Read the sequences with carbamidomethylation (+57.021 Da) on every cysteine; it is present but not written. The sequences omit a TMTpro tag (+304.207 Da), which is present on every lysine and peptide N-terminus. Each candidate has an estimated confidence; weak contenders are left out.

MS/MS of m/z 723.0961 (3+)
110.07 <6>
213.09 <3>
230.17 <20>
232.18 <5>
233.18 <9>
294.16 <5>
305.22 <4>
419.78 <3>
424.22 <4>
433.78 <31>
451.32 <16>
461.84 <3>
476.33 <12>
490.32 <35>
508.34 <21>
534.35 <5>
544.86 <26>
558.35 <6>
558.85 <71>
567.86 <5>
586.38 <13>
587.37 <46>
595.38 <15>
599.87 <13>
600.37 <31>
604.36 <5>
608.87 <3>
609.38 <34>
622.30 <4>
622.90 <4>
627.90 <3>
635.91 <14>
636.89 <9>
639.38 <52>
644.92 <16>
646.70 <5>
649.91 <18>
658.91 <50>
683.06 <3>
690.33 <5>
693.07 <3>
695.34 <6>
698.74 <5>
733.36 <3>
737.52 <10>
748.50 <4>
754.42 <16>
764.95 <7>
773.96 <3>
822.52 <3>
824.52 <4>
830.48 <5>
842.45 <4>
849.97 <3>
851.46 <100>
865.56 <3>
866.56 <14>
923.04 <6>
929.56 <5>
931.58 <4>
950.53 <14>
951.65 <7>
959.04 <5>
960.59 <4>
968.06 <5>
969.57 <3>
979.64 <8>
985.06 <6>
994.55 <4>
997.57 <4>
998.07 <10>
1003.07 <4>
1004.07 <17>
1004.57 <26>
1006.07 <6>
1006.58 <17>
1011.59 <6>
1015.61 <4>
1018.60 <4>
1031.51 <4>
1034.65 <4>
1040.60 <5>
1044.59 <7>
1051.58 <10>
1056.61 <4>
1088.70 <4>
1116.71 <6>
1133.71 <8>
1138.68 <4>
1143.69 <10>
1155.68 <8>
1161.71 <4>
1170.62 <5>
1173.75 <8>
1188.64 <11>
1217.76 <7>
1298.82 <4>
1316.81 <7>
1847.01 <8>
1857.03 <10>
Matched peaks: 451.32 y1 +K, 508.34 y2 +G, 639.38 y3 +M, 754.42 y4 +D, 851.46 y5 +P, 950.53 y6 +V, 1051.58 y7 +T, 1188.64 y8 +H, 737.52 b1 +K, 866.56 b2 +E, 433.78 b2 2+, 979.64 b3 +I, 490.32 b3 2+, 1116.71 b4 +H, 558.85 b4 2+, 1217.76 b5 +T, 609.38 b5 2+, 1316.81 b6 +V, 658.91 b6 2+, 764.95 b8 2+ +PD, 830.48 b9 2+ +M, 1170.62 y8-H2O, 600.37 b5-H2O 2+, 1298.82 b6-H2O, 649.91 b6-H2O 2+, 849.97 b10-H2O 2+, 951.65 a3, 1088.70 a4, 213.09 internal PD, 110.07 Imm-H, 305.22 whole tag
Proposed sequence: KEIHTVPDMGK [secure]
Modified residues: only the fixed ones
Formula: C78[13C]21H166N18[15N]6O26S
Bonds covered: 10 of 10
From protein: Serine/threonine-protein phosphatase 2A activator (PTPA, Q15257)
Species: Homo sapiens
Observed mass: 2166.266 Da
Order taken from the database: none

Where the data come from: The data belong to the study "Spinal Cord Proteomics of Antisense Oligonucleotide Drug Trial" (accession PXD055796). The sample derives from Homo sapiens. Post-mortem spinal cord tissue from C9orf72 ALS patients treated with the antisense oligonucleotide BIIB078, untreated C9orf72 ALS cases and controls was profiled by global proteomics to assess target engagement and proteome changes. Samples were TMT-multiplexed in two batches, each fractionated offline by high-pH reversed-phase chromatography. Recorded for this sample: run type: fraction series; material: spinal cord tissue; extract: high-pH reversed-phase peptide fraction; fraction: 05. The peptides result from digestion with trypsin. MS instrument: Orbitrap Astral | fragmentation: HCD.